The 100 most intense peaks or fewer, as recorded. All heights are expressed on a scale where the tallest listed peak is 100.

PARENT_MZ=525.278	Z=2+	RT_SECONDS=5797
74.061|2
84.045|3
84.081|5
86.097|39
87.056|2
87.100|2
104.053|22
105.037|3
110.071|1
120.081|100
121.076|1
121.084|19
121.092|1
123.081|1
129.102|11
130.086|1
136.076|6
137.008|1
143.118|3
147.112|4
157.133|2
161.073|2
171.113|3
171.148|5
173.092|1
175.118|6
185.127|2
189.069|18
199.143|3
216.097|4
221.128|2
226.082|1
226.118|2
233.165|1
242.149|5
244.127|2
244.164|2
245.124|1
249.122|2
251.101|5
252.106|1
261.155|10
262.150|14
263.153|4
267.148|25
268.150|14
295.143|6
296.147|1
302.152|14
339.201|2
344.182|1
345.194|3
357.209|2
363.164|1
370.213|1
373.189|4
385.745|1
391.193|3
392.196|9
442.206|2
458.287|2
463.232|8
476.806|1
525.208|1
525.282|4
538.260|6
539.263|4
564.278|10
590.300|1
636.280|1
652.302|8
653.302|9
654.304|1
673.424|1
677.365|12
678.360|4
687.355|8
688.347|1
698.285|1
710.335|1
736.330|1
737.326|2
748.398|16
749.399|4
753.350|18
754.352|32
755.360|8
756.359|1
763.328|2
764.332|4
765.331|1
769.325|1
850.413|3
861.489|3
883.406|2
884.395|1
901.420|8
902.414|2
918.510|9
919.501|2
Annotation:
147.112,y1+
261.155,y2+
392.196,y3+
463.232,y4+
564.278,y5+
677.365,y6+
748.398,y7+
861.489,y8+
918.510,y9+
189.069,b2+
302.152,b3+
373.189,b4+
129.102,y1-H2O+
130.086,y1-NH3+
244.127,y2-NH3+
161.073,a2+
345.194,a4+
242.149,int GLA
357.209,int ALTA
74.061,imm(T)
84.081,imm(K-NH3)
86.097,imm(L/I)
87.056,imm(N)
104.053,imm(M)
87.100,imm(L/I) isotope
749.399,y7+ isotope
Best hit: MGLALTAMNK - 0.99
Modified residues: none; Share of listed intensity explained: 35%; Bond coverage: 9 of 9; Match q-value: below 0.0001
Further peaks fit a co-eluting peptide: FFTNFESR, charge 2, m/z 524.25; its peaks: y1+ 175.118, y2+ 262.150, b2+ 295.143, y3+ 391.193, y4+ 538.260, y5+ 652.302, y6+ 753.350

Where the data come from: The study covers Macaca mulatta and Rattus norvegicus. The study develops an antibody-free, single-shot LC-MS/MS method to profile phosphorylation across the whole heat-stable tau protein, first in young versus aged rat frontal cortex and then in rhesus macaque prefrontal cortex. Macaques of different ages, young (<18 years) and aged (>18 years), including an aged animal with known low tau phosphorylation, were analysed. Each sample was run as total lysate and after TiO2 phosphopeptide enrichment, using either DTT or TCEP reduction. Conditions of this sample: material: dorsolateral prefrontal cortex; time: 19.5 years of age; age group: aged, low tau phosphorylation; extract: heat-stable fraction, total lysate (unenriched). The protease used was trypsin. Run on Q Exactive.